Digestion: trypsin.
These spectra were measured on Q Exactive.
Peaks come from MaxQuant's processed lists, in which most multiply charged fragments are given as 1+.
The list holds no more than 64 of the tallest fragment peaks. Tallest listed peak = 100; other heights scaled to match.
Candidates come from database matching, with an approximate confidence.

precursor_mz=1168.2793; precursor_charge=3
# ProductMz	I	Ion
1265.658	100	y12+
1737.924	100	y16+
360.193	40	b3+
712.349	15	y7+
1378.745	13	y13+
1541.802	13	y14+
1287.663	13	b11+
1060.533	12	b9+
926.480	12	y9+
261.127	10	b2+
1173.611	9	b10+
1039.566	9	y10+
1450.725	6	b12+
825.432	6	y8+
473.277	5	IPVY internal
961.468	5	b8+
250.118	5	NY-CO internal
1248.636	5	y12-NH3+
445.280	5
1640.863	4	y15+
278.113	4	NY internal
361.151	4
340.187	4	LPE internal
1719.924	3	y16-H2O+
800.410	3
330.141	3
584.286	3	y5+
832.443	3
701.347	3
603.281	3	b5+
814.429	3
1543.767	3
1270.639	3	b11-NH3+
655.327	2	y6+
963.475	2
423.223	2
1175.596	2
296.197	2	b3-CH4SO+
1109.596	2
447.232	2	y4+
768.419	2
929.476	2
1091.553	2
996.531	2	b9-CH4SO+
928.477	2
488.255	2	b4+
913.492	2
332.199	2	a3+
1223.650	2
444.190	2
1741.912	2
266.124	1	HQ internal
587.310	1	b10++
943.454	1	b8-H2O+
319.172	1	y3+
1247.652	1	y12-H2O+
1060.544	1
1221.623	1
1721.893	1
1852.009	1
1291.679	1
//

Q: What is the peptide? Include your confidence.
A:
1. M(ox)LVQDKTEVLNYTTIPVYLPEITIGAHQGSR (99%)